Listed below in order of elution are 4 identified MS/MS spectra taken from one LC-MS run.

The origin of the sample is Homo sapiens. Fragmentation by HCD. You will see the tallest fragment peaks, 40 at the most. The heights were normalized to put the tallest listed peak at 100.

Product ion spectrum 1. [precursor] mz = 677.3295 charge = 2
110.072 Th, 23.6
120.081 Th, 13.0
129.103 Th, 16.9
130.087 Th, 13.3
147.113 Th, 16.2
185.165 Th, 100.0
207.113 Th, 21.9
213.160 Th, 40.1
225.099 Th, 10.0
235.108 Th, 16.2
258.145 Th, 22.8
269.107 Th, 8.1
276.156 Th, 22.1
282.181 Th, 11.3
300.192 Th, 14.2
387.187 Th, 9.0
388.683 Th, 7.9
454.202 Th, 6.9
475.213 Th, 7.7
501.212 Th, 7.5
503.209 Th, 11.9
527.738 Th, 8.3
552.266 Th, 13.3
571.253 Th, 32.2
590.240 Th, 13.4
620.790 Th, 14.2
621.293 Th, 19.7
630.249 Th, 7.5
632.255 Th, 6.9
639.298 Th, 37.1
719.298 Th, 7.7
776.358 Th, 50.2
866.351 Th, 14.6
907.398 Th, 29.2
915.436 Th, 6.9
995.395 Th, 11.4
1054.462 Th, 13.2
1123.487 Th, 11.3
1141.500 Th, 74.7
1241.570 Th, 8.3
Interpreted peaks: 110.072 [immonium H]; 120.081 [immonium F]; 129.103 [y1-18]; 130.087 [y1-17]; 147.113 [y1]; 185.165 [a2]; 207.113 [internal-SF-28]; 213.160 [b2]; 225.099 [internal-HS]; 235.108 [internal-SF]; 258.145 [y2-18]; 269.107 [internal-MH]; 276.156 [y2]; 282.181 [b3-18]; 300.192 [b3]; 387.187 [y3-18]; 388.683 [y6^2+]; 454.202 [y7^2+]; 501.212 [internal-HSFE]; 503.209 [internal-SFMH]; 527.738 [y8^2+]; 552.266 [y4]; 571.253 [y9^2+]; 620.790 [y10^2+]; 621.293 [y5-18]; 639.298 [y5]; 776.358 [y6]; 907.398 [y7]; 1054.462 [y8]; 1123.487 [y9-18]; 1141.500 [y9]
Ranked matches:
1. IVSFMHSFEEK 99%
Explained intensity: 89%
Bonds covered: 9 of 10
Neutral mass: 1352.644 Da

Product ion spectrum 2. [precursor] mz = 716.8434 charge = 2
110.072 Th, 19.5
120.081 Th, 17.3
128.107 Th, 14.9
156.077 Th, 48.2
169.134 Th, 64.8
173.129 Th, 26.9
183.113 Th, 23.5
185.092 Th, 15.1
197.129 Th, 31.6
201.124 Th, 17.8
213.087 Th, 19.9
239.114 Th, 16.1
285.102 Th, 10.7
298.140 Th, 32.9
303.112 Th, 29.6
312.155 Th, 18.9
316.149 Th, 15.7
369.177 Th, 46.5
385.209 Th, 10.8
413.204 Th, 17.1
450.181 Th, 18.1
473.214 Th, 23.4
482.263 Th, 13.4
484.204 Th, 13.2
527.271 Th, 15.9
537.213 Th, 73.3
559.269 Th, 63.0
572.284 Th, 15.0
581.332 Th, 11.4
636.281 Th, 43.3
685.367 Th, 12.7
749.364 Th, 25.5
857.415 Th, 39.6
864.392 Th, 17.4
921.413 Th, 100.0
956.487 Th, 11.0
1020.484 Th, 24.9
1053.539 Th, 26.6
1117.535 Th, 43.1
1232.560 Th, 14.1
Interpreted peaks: 110.072 [immonium H]; 120.081 [immonium F]; 156.077 [y1]; 169.134 [internal-PV-28]; 173.129 [a2]; 183.113 [b2-18]; 185.092 [internal-DP-28]; 197.129 [internal-PV]; 201.124 [b2]; 213.087 [internal-DP]; 239.114 [y2-64]; 285.102 [y2-18]; 298.140 [b3-18]; 303.112 [y2]; 312.155 [internal-DPV]; 316.149 [b3]; 369.177 [internal-DPVG]; 385.209 [a4]; 413.204 [b4]; 450.181 [y3]; 473.214 [y4-64]; 482.263 [internal-PVGDI]; 527.271 [y10-64^2+]; 537.213 [y4]; 559.269 [y10^2+]; 572.284 [y5-64]; 581.332 [internal-PVGDIV]; 636.281 [y5]; 685.367 [y6-64]; 749.364 [y6]; 857.415 [y8-64]; 864.392 [y7]; 921.413 [y8]; 956.487 [y9-64]; 1020.484 [y9]; 1053.539 [y10-64]; 1117.535 [y10]; 1232.560 [y11]
Ranked matches:
1. VTDPVGDIVSFM[+15.9949]H 99%
Explained intensity: 97%
Bonds covered: 11 of 12
Neutral mass: 1431.672 Da

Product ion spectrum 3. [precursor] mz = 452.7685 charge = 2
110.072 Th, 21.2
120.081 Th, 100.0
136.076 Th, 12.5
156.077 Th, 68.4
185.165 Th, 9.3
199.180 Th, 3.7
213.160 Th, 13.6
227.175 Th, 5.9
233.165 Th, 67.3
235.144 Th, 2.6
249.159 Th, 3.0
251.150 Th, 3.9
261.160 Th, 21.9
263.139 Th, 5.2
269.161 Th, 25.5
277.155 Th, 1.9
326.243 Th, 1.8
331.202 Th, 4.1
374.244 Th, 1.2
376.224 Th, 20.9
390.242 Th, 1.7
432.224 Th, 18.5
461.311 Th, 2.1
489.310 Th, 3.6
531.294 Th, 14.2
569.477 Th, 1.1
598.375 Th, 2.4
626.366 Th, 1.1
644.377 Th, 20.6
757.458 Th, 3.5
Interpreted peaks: 110.072 [immonium H]; 120.081 [immonium F]; 136.076 [immonium Y]; 156.077 [y1]; 185.165 [internal-LV-28]; 199.180 [internal-LL-28]; 213.160 [internal-LV]; 227.175 [internal-LL]; 233.165 [a2]; 235.144 [internal-VY-28]; 249.159 [internal-YL-28]; 251.150 [y2-18]; 261.160 [b2]; 263.139 [internal-VY]; 269.161 [y2]; 277.155 [internal-YL]; 326.243 [internal-LLV]; 374.244 [b3]; 376.224 [internal-LVY]; 432.224 [y3]; 489.310 [internal-LLVY]; 531.294 [y4]; 644.377 [y5]; 757.458 [y6]
Ranked matches:
1. FLLVYLH 99%
Explained intensity: 97%
Bonds covered: 6 of 6
Neutral mass: 903.522 Da

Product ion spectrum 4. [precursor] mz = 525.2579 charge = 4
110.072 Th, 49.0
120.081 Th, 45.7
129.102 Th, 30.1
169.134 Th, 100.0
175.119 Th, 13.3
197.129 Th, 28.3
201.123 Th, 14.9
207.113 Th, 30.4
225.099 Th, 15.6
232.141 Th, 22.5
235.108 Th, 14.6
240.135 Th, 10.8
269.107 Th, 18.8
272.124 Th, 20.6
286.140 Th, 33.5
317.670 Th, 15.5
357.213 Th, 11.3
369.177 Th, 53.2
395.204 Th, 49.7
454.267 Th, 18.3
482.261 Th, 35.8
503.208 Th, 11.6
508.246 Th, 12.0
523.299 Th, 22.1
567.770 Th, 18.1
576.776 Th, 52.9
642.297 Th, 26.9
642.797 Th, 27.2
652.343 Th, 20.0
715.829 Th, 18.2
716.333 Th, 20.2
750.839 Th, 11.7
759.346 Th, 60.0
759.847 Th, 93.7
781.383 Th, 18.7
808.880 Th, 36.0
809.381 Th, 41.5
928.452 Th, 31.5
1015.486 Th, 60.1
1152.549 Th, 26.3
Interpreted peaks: 110.072 [immonium H]; 120.081 [immonium F]; 169.134 [a2]; 175.119 [y1]; 197.129 [b2]; 207.113 [internal-SF-28]; 225.099 [internal-HS]; 232.141 [y2]; 235.108 [internal-SF]; 269.107 [internal-MH]; 272.124 [internal-VGD]; 286.140 [internal-GDI]; 317.670 [y5-18^2+]; 369.177 [b4]; 395.204 [y3]; 454.267 [a5]; 482.261 [b5]; 503.208 [internal-SFMH]; 508.246 [y8^2+]; 523.299 [y4]; 567.770 [y9-18^2+]; 576.776 [y9^2+]; 642.297 [y10^2+]; 642.797 [y10^2+ iso1]; 652.343 [y5]; 715.829 [y11^2+]; 716.333 [y11^2+ iso1]; 750.839 [y12-17^2+]; 759.346 [y12^2+]; 759.847 [y12^2+ iso1]; 781.383 [y6]; 808.880 [y13^2+]; 809.381 [y13^2+ iso1]; 928.452 [y7]; 1015.486 [y8]; 1152.549 [y9]
Ranked matches:
1. PVGDIVSFMHSFEEKYGR 99%
Explained intensity: 95%
Bonds covered: 15 of 17
Neutral mass: 2097.002 Da